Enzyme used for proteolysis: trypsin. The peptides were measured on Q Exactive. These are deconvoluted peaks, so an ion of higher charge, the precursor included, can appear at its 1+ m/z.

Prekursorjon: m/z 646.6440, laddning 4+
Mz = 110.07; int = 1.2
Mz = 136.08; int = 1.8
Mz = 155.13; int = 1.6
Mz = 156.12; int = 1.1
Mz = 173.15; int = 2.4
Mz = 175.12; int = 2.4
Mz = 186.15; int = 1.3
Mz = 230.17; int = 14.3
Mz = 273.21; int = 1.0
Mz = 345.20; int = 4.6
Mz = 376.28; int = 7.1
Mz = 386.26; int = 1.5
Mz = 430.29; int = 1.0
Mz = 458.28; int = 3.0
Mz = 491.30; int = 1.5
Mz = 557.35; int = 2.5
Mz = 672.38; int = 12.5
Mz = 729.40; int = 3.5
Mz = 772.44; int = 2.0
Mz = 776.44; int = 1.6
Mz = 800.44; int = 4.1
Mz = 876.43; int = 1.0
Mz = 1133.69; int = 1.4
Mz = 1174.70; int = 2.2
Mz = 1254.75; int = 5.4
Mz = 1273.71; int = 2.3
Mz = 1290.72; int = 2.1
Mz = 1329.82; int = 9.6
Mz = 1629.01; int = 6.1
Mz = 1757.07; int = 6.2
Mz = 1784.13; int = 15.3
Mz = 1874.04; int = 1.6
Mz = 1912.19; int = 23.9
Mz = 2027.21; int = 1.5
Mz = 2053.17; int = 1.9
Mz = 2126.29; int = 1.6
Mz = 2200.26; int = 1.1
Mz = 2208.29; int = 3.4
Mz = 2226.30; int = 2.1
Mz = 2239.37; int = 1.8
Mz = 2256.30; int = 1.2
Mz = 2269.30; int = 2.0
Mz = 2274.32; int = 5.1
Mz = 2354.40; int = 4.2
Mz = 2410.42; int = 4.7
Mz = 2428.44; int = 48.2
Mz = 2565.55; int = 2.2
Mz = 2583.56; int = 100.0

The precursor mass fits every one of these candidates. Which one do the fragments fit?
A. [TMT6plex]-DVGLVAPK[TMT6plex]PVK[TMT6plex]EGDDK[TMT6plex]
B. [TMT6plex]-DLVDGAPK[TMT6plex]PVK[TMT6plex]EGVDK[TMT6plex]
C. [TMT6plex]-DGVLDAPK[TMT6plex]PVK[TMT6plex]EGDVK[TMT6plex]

It is B, [TMT6plex]-DLVDGAPK[TMT6plex]PVK[TMT6plex]EGVDK[TMT6plex]. b and y ion matches: 5 for A, 18 for B and 11 for C.

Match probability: 0.99
Explained peaks: tag ion 230.17, b1 345.20, y1 376.28, a2 430.29, b2 458.28, y2 491.30, b3 557.35, b4 672.38, b5 729.40, a6 772.44, y5 776.44, b6 800.44, y6 1133.69, b8 1254.75, y8 1329.82, y10 1784.13, y12 1912.19, y13 2027.21, y14 2126.29, b15 2208.29, y15 2239.37, prec 2583.56